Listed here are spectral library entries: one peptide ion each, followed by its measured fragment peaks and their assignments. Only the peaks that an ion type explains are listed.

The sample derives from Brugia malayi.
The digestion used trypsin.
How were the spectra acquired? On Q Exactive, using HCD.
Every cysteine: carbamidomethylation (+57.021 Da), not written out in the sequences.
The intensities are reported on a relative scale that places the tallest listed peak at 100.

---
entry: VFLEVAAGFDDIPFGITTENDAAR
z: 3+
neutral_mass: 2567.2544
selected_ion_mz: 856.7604
peakList:
- [120.08, 100, "imm. F"]
- [143.12, 11, "int VA-CO"]
- [171.11, 9, "int VA"]
- [175.12, 26, "y1"]
- [177.10, 14, "int GF-CO"]
- [201.12, 17, "int EV-CO"]
- [205.10, 10, "int GF"]
- [215.14, 8, "int IT"]
- [217.13, 45, "int PF-CO"]
- [219.15, 24, "a2"]
- [229.12, 10, "int EV"]
- [233.16, 13, "int FL-CO"]
- [243.13, 16, "int LE"]
- [245.13, 23, "int PF"]
- [247.14, 28, "b2"]
- [261.16, 12, "int FL"]
- [302.15, 41, "int PFG"]
- [317.19, 27, "y3"]
- [360.23, 9, "b3"]
- [390.20, 11, "int FLE"]
- [432.22, 9, "y4"]
- [489.27, 13, "b4"]
- [546.26, 13, "y5"]
- [646.32, 26, "y12++"]
- [675.30, 12, "y6"]
- [776.35, 19, "y7"]
- [877.40, 43, "y8"]
- [1047.51, 18, "y10"]
- [1164.55, 8, "b11"]
- [1277.64, 9, "b12"]
- [1291.63, 23, "y12"]
Match confidence: 0.99

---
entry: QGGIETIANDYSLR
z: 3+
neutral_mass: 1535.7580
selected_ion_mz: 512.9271
peakList:
- [136.07, 77, "imm. Y"]
- [143.12, 75, "int GI-CO"]
- [158.09, 43, "a2"]
- [171.11, 9, "int GI"]
- [173.13, 26, "int SL-CO"]
- [175.12, 70, "y1"]
- [186.09, 35, "b2"]
- [201.12, 14, "int SL"]
- [226.08, 11, "b3-NH3"]
- [228.13, 10, "int GGI"]
- [230.08, 27, "int ND"]
- [243.11, 30, "b3"]
- [251.10, 16, "int YS"]
- [301.11, 9, "int AND"]
- [339.16, 16, "b4-NH3"]
- [357.17, 11, "int GGIE"]
- [375.23, 60, "y3"]
- [467.22, 12, "b5-H2O"]
- [538.30, 100, "y4"]
- [568.27, 71, "b6-H2O"]
- [586.28, 53, "b6"]
- [653.32, 59, "y5"]
- [681.35, 11, "b7-H2O"]
- [699.36, 9, "b7"]
- [750.33, 10, "y6-NH3"]
- [767.36, 89, "y6"]
- [821.37, 36, "y7-NH3"]
- [838.40, 99, "y7"]
Match confidence: 0.99